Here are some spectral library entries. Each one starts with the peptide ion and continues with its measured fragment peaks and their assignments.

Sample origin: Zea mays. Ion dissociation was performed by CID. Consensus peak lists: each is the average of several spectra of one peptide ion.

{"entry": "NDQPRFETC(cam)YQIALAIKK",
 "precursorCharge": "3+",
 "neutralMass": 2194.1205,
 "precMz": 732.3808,
 "mz_values": [238.134, 283.138, 302.668, 340.253, 358.132, 360.195, 442.789, 454.333, 459.325, 486.207, 520.238, 524.323, 529.731, 560.736, 561.738, 572.402, 610.758, 628.192, 643.443, 644.438, 654.860, 657.038, 679.826, 693.140, 703.784, 711.793, 712.277, 715.016, 720.299, 720.802, 725.266, 725.326, 726.694, 727.023, 727.294, 756.523, 763.835, 776.853, 786.371, 819.373, 828.303, 834.435, 848.393, 850.400, 856.357, 877.039, 884.599, 887.101, 890.417, 902.431, 919.491, 931.409, 967.861, 972.485, 983.522, 984.518, 988.431, 991.431, 1000.940, 1026.967, 1043.047, 1057.927, 1148.486, 1151.484],
 "intensity_values": [13, 11, 13, 15, 11, 12, 12, 13, 12, 14, 11, 46, 11, 20, 23, 14, 13, 13, 100, 25, 17, 22, 12, 11, 17, 13, 11, 13, 12, 23, 15, 16, 11, 31, 15, 56, 14, 13, 14, 13, 13, 11, 12, 16, 12, 14, 17, 22, 13, 12, 26, 19, 12, 12, 13, 23, 15, 17, 13, 11, 11, 12, 12, 16],
 "ion": ["", "", "", "", "b3", "", "y8 2+", "", "y4", "b8-NH3 2+", "", "y9 2+", "", "", "", "y5", "", "", "y6", "y6 iso1", "y11 2+", "", "", "", "", "b11-NH3 2+", "", "", "b11 2+", "", "", "", "precursor-NH3 3+", "", "", "y7", "", "b12 2+", "", "", "", "", "", "", "", "", "y8", "", "", "", "y15 2+", "", "", "", "y16 2+", "", "b8", "", "", "", "", "", "b9", ""]}
Assignment confidence: confident, 99%

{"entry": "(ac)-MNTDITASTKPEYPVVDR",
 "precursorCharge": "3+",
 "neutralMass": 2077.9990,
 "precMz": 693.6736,
 "mz_values": [331.118, 486.157, 487.147, 487.744, 504.170, 551.789, 585.326, 617.250, 629.978, 630.311, 645.828, 681.345, 687.662, 731.870, 748.387, 778.469, 788.411, 845.923, 896.448, 944.462, 944.961, 953.470, 974.482],
 "intensity_values": [14, 17, 15, 16, 25, 14, 39, 14, 26, 33, 28, 39, 27, 100, 22, 31, 60, 77, 39, 12, 24, 48, 97],
 "ion": ["int NTD", "b4-H2O", "b4-NH3", "y8 2+", "b4", "y9 2+", "y5", "b5", "", "", "y11 2+", "y12 2+", "precursor-H2O 3+", "y13 2+", "y6", "", "y14 2+", "", "y16 2+", "y17-H2O 2+", "y17-NH3 2+", "y17 2+", "y8"]}
Assignment confidence: confident, 99%

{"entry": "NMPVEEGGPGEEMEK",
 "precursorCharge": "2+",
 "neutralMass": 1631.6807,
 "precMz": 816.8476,
 "mz_values": [218.092, 246.085, 326.165, 343.136, 407.189, 442.204, 455.206, 512.225, 536.230, 571.245, 685.290, 694.296, 700.286, 757.309, 759.815, 764.807, 808.331, 809.839, 814.330, 876.365, 933.385, 1062.427, 1191.470, 1290.537, 1387.588],
 "intensity_values": [5, 4, 5, 4, 3, 4, 6, 2, 4, 5, 5, 100, 6, 4, 6, 3, 3, 6, 3, 8, 17, 10, 11, 3, 11],
 "ion": ["a2", "b2", "int PVE", "b3", "y3", "b4", "int PVEE", "int PVEEG", "y4", "b5", "y13-H2O 2+", "y13 2+", "b6", "b7", "y14 2+", "", "precursor-NH3 2+", "", "b8", "y8", "y9", "y10", "y11", "y12", "y13"]}
Assignment confidence: confident, 99%

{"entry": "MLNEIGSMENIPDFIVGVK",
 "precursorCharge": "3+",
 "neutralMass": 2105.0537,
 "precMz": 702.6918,
 "mz_values": [230.109, 287.129, 437.747, 488.207, 573.299, 587.243, 601.292, 615.230, 616.778, 629.318, 633.273, 658.311, 662.414, 690.297, 727.337, 728.386, 746.344, 777.437, 858.369, 859.362, 874.490, 876.383, 916.389, 987.576, 1005.427, 1101.616, 1119.466],
 "intensity_values": [5, 3, 15, 11, 4, 3, 10, 3, 3, 4, 6, 3, 6, 8, 6, 4, 4, 12, 4, 5, 100, 6, 4, 4, 12, 4, 11],
 "ion": ["", "", "y8 2+", "b4", "a5", "", "b5", "", "", "int PDFIVG", "", "b6", "y6", "", "b7-H2O", "", "", "y7", "b8-H2O", "b8-NH3", "y8", "b8", "", "y9", "b9", "y10", "b10"]}
Assignment confidence: confident, 99%